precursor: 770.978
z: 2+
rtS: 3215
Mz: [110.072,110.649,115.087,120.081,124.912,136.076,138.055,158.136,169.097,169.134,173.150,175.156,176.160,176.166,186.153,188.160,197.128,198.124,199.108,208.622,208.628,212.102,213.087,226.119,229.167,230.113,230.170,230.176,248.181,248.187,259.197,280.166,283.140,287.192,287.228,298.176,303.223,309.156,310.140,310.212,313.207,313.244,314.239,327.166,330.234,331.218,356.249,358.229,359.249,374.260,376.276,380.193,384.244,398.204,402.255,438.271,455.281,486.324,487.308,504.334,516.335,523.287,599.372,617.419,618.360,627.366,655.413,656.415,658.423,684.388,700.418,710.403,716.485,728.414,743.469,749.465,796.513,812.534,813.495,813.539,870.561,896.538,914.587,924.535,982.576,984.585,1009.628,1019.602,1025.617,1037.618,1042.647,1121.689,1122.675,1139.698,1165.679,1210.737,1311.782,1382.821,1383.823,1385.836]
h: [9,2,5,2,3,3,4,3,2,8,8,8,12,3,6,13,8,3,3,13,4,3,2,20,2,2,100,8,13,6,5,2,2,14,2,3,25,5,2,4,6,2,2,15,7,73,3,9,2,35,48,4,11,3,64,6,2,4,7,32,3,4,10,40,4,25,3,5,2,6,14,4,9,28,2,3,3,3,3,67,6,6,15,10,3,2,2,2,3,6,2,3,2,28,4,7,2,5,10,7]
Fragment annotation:
mz,ion
169.097,int. AP
169.134,int. PV-CO
197.128,int. PV
198.124,int. PQ-CO
199.108,int. TP
212.102,int. QT-H2O
226.119,int. PQ
230.113,int. QT
230.170,intact tag
280.166,int. TPV-H2O
298.176,int. TPV
303.223,a1
309.156,int. PQT-H2O
310.212,int. PVL
327.166,int. PQT
331.218,b1
359.249,y1-NH3
374.260,a2
376.276,y1
384.244,b2-H2O
398.204,int. APQT
402.255,b2
438.271,int. PVLQ
486.324,y2-H2O
487.308,y2-NH3
504.334,y2
523.287,int. PQTPV
599.372,a4
617.419,y3
627.366,b4
700.418,a5
710.403,b5-H2O
716.485,y4
728.414,b5
796.513,y5-NH3
813.539,y5
896.538,a7
914.587,y6
924.535,b7
1009.628,a8
1019.602,b8-H2O
1025.617,y7-NH3
1037.618,b8
1042.647,y7
1121.689,y8-H2O
1122.675,y8-NH3
1139.698,y8
1165.679,b9
1210.737,y9
Suggested sequence: [TMT6plex]-TAPQTPVLQK[TMT6plex], confident
PTMs: a TMT 6/10/11-plex tag on the N-terminus and a TMT 6/10/11-plex tag on K10
Molecular formula: C64[13C]8H123N15[15N]2O19
Matched intensity: 75%
Protein: Myosin light chain kinase, smooth muscle (MYLK, Q15746)
Protein positions: 331-340
Taxon: Homo sapiens

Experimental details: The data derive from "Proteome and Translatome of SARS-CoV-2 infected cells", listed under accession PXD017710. In terms of species, the sample is from Homo sapiens. Recorded for this sample: run type: fraction series; material: cells; fraction: 6. The peptides result from digestion with trypsin. The fragmentation method was HCD, and the measurements were made on Q Exactive HF.